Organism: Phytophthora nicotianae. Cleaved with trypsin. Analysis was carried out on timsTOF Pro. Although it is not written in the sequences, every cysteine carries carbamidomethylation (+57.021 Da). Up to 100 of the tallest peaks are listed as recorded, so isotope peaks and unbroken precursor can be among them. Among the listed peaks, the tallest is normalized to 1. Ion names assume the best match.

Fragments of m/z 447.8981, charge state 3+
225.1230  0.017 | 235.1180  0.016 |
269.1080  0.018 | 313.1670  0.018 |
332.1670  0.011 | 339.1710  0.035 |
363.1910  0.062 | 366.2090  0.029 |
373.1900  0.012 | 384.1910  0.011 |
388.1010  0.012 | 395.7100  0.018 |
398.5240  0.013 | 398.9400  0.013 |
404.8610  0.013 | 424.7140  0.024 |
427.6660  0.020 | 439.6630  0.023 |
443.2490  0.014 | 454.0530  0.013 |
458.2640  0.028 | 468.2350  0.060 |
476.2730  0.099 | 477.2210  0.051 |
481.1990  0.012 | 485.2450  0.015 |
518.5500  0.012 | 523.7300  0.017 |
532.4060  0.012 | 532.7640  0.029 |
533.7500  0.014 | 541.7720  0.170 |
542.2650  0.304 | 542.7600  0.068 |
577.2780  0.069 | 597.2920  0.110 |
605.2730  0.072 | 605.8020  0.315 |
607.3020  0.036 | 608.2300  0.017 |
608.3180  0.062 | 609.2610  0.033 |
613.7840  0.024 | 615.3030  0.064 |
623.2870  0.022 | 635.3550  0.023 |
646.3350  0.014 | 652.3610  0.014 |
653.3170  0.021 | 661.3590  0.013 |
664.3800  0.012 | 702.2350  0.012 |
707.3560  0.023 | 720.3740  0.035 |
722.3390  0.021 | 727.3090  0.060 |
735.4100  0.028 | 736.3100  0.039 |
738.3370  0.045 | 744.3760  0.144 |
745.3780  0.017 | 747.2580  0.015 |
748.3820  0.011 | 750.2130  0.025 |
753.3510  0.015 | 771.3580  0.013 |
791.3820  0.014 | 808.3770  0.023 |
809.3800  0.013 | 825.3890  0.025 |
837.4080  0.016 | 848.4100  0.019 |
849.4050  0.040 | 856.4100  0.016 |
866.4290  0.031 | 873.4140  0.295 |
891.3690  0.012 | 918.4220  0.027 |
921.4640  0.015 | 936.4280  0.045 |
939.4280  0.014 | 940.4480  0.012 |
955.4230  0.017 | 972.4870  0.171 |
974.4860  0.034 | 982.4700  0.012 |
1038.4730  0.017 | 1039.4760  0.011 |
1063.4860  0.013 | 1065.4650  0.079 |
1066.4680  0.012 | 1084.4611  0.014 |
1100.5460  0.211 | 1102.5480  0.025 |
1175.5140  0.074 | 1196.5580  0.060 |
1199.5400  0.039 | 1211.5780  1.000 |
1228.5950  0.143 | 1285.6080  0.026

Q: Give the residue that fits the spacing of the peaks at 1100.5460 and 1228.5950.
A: The gap amounts to 128.0490; the matching residue is glutamine (Q) at residue mass 128.0586.

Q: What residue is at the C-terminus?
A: K = lysine.

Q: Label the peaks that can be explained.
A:
* 363.1910 = y3
* 476.2730 = y4
* 607.3020 = y5
* 744.3760 = y6
* 873.4140 = y7
* 972.4870 = y8
* 1100.5460 = y9
* 1228.5950 = y10
* 866.4290 = b7
* 458.2640 = y4-H2O
* 541.7720 = y9-H2O++
* 542.2650 = y9-NH3++
* 1211.5780 = y10-NH3
* 605.8020 = y10-H2O++
* 225.1230 = b2-NH3
* 848.4100 = b7-H2O
* 849.4050 = b7-NH3
* 424.7140 = b7-H2O++
* 269.1080 = int(HM)
* 332.1670 = int(MLS)
* 745.3780 = y6 isotope

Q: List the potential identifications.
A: LQQVEHMLSEK (0.99)

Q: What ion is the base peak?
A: The signal at m/z 1211.5780 corresponds to y10-NH3, namely the last 10 residues (QQVEHMLSEK), charge 1+ after loss of ammonia.

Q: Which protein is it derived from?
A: AGC/PKA protein kinase (AM587_10013596, W2FVX8), residues 61 to 71 (not unique: other genes encoding it, 1).

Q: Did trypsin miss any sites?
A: Zero.

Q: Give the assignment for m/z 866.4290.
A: The ion observed at m/z 866.4290 is b7. It represents the first 7 residues (LQQVEHM), charge 1+.